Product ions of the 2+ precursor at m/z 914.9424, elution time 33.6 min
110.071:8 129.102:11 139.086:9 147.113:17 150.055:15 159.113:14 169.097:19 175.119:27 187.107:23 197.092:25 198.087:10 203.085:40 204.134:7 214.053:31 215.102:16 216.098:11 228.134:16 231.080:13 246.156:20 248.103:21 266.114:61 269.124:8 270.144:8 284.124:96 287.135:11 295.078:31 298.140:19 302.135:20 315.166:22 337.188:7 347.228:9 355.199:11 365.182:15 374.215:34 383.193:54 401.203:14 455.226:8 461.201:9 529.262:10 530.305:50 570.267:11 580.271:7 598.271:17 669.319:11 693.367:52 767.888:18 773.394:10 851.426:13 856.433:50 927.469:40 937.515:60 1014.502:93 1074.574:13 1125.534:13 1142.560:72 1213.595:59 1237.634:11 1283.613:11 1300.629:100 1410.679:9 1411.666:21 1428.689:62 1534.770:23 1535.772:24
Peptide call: (ac)-ATSVQSAQSAYYGVQAR - very likely, 85%; else anything else - long shot, 15%
Mods: acetylation on the N-terminus
Precursor mass error: -2.7 ppm
Neutral mass: 1827.870 Da
Order not fixed by the main ion series: A1-T2, G13-V14
Peak identities:
y1	175.119
a2	187.107
b2-H2O	197.092
QS-H2O internal	198.087
b2	215.102
QS internal	216.098
VQ internal	228.134
y2	246.156
QSA-H2O internal	269.124
b3-H2O	284.124
QSA internal	287.135
b3	302.135
SVQ internal	315.166
y3	374.215
b4-H2O	383.193
b4	401.203
b5	529.262
y5	530.305
b7-H2O	669.319
y6	693.367
y7	856.433
y8	927.469
y9	1014.502
y10-NH3	1125.534
y10	1142.560
y11	1213.595
y12-NH3	1283.613
y12	1300.629
y13-H2O	1410.679
y13-NH3	1411.666
y13	1428.689

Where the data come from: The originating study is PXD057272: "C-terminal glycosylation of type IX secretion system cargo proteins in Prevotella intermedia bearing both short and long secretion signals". The origin of the sample is Prevotella intermedia ATCC 25611 = DSM 20706. Conditions of this sample: strain: ATCC 25611; medium: brain-heart infusion and tryptic soy broth with hemin, vitamin K and cysteine; time: 24 h growth. The peptides result from digestion with trypsin. Data were collected on Orbitrap Fusion Lumos.